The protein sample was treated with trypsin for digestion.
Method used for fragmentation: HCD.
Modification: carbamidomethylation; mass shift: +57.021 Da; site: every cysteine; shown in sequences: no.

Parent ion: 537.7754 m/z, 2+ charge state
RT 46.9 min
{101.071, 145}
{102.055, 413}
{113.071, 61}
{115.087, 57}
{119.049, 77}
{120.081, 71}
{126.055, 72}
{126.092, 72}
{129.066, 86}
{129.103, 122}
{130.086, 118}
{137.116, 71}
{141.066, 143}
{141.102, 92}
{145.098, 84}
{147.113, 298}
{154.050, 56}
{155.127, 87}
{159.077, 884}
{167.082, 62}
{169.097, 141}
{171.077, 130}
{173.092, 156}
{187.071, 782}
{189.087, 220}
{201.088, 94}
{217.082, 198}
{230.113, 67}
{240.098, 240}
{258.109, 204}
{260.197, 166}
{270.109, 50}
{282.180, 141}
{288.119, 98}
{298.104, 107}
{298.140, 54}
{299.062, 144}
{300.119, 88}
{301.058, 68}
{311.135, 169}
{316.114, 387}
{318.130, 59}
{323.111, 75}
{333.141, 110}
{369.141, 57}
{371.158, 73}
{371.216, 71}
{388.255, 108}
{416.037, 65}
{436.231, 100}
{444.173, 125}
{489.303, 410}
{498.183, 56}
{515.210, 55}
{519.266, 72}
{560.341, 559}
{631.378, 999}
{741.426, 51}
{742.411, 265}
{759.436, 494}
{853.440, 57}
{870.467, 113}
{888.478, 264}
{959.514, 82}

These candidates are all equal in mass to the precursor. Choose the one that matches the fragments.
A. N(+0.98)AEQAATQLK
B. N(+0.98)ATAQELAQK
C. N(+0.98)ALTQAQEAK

Choice A, N(+0.98)AEQAATQLK. Number of matched b and y ions: 13 for A, 5 for B and 4 for C.

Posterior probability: 99%
Interpreted peaks:
- y6, 631.378
- a2, 159.077
- b2, 187.071
- y5, 560.341
- y7, 759.436
- imm(E), 102.055
- y4, 489.303
- b3, 316.114
- y1, 147.113
- y7-NH3, 742.411
- y8, 888.478
- internal EQ-H2O, 240.098
- internal EQ, 258.109
- y2, 260.197
- internal AT, 173.092
- imm(Q), 101.071
- b4, 444.173
- y1-H2O, 129.103
- y1-NH3, 130.086
- y8-H2O, 870.467
- y3, 388.255
- b3-H2O, 298.104
- y8-NH3(2+), 436.231
- a3, 288.119
- internal AE, 201.088
- internal AT-CO, 145.098
- y9, 959.514
- y7-H2O(2+), 371.216
- internal TQ, 230.113
- b5-NH3, 498.183
- b5, 515.210
- y7-H2O, 741.426